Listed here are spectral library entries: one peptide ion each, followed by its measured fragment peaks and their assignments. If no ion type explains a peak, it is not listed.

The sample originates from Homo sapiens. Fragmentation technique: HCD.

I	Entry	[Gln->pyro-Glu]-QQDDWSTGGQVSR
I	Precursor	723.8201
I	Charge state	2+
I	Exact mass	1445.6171
# m/z	intensity	label
977.483	10	y9
791.403	100	y8
774.382	4	y8-17
773.393	6	y8-18
743.263	4	b6
704.370	46	y7
656.234	21	b5
638.221	4	b5-18
628.240	13	a5
603.323	40	y6
546.300	12	y5
489.277	3	y4
470.153	39	b4
453.128	5	b4-17
452.145	4	b4-18
442.159	5	a4
361.221	10	y3
355.126	16	b3
274.119	5	WS internal
262.152	19	y2
240.099	27	b2
175.120	8	y1
159.092	30	imm W
Assignment confidence: 0.99

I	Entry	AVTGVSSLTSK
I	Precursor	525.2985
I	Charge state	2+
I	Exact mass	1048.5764
# m/z	intensity	label
879.481	100	y9
861.472	8	y9-18
778.432	49	y8
721.413	26	y7
622.342	72	y6
604.338	2	y6-18
535.310	15	y5
516.293	10	precursor-18^2
480.771	10	y10-18^2
448.276	6	y4
440.245	6	y9^2
431.240	3	y9-18^2
428.253	2	b5
389.203	3	SSLT internal
345.179	2	TGVS internal
335.194	19	y3
329.183	6	b4
311.173	8	b4-18
272.162	6	b3
258.146	10	VTG internal
240.135	5	VTG-18 internal
234.146	12	y2
201.124	3	VT internal
171.114	48	b2
159.077	11	TG internal
147.114	2	y1
143.119	93	a2
131.082	3	TG-28 internal
129.103	6	y1-18
Assignment confidence: 0.99